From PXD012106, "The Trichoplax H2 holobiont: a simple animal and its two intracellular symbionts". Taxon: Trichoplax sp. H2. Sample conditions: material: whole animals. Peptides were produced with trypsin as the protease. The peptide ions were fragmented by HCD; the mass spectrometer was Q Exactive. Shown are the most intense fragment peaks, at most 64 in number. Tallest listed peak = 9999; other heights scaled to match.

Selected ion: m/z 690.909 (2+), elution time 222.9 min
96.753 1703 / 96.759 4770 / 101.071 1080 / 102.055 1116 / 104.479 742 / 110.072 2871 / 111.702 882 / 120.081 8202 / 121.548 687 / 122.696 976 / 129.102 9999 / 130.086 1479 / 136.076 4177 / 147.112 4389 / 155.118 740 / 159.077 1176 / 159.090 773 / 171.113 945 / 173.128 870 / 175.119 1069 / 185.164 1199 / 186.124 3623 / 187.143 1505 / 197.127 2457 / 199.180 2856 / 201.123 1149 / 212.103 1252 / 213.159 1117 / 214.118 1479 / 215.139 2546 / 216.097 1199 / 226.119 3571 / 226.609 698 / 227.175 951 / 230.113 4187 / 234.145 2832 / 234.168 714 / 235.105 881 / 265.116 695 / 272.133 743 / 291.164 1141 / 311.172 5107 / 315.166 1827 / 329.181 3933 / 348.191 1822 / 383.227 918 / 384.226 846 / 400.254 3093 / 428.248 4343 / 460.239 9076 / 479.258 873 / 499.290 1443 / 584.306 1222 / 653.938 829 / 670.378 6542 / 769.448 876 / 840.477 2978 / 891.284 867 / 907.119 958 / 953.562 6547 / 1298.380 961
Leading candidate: ITNVIAVPLPESK (confident)
Modified residues: none | Monoisotopic mass: 1379.8024 Da | Intensity explained: 50% | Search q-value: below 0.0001 | Protein: Trafficking protein particle complex subunit 8 (TRIADDRAFT_55581, B3RVA1) | Position in protein: 956-968 | Measured neutral mass: 1379.803 Da
Fragment assignments:
| m/z | ion |
|---|---|
| 102.06 | E immonium |
| 129.10 | y1-H2O |
| 130.09 | y1-NH3 |
| 147.11 | y1 |
| 187.14 | a2 |
| 197.13 | b2-H2O |
| 215.14 | b2 |
| 234.15 | y2 |
| 311.17 | b3-H2O |
| 315.17 | internal TNV |
| 329.18 | b3 |
| 400.25 | a4 |
| 428.25 | b4 |
| 460.24 | y4 |
| 670.38 | y6 |
| 769.45 | y7 |
| 840.48 | y8 |
| 953.56 | y9 |